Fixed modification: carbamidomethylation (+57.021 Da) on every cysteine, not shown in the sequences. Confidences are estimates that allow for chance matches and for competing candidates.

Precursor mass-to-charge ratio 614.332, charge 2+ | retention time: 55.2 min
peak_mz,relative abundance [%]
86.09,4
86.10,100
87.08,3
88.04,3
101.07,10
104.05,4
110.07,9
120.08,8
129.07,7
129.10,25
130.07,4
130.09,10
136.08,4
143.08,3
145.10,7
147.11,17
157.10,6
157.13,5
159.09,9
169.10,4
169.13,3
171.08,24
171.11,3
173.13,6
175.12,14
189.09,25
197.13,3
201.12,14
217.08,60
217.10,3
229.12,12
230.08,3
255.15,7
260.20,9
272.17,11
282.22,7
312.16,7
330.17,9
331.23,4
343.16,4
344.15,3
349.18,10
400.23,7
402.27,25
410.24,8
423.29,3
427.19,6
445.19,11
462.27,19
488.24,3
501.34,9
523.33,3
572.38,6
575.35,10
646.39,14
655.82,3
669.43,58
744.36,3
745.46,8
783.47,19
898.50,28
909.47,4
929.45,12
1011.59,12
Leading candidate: TDLDNPAVAALK
Confidence: firm
Modifications: none
Matched intensity: 66%
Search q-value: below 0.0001
Protein match: Glycerophosphoryl diester phosphodiesterase (Pden_2735, A1B5M5)
Location: 203-214
Explained peaks: immonium L/I 86.10; b2 217.08; y7 669.43; y9 898.50; y1-H2O 129.10; y4 402.27; a2 189.09; y8 783.47; y1 147.11; int(DL-CO) 201.12; int(DL) 229.12; y10 1011.59; b4 445.19; y1-NH3 130.09; y2 260.20; y5 501.34; b3 330.17; int(PAVAA) 410.24; b3-H2O 312.16; y6 572.38; b4-H2O 427.19; int(PA) 169.10; y3 331.23; int(LDN) 343.16; immonium D 88.04; int(PAVAAL) 523.33; int(DLD) 344.15; int(AV) 171.11; int(AA) 143.08; int(DN) 230.08

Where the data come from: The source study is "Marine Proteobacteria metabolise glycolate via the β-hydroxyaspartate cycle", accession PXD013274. This one is from Paracoccus denitrificans PD1222. Conditions of this sample: strain: PD1222; material: cells; time: mid-exponential phase; extract: SDS lysate, tryptic peptides (SP3). The digest was prepared with trypsin. Analysis was carried out on Q Exactive.